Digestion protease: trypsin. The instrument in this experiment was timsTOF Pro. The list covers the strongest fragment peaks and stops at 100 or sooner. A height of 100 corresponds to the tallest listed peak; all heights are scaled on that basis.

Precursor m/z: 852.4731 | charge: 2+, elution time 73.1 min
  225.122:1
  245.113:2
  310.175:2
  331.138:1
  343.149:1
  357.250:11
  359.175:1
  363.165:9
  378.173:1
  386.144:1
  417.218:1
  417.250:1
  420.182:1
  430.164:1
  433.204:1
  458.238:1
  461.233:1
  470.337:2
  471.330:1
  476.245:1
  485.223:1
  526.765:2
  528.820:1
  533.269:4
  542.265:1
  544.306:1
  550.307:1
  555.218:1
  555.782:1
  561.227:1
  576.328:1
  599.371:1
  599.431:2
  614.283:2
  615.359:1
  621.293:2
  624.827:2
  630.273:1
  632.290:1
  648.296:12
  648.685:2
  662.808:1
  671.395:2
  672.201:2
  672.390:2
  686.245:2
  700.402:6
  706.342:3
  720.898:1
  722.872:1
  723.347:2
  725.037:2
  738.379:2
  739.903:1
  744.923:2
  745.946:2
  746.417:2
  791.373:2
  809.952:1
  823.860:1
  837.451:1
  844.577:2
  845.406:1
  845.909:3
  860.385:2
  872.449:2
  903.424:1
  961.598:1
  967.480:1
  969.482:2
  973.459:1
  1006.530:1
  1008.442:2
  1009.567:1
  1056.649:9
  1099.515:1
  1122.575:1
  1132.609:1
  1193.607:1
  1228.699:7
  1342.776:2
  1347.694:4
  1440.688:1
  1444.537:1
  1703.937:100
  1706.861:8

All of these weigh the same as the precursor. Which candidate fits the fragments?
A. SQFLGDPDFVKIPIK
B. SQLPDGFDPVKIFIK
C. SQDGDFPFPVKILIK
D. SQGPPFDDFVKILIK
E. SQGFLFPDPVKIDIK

It is A, SQFLGDPDFVKIPIK. Matching b and y ions: 15 for A, 4 for B, 2 for C, 3 for D and 4 for E.

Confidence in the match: confident, 99%
Peaks accounted for: y3 at 357.250 | b3 at 363.165 | b4-H2O at 458.238 | y4 at 470.337 | b4 at 476.245 | y9²⁺ at 528.820 | b5 at 533.269 | b6 at 648.296 | y12²⁺ at 671.395 | internal PDFVKI at 700.402 | b13²⁺ at 722.872 | y13²⁺ at 744.923 | y7 at 844.577 | b8 at 860.385 | y9 at 1056.649 | y11 at 1228.699 | b12 at 1347.694 | precursor at 1703.937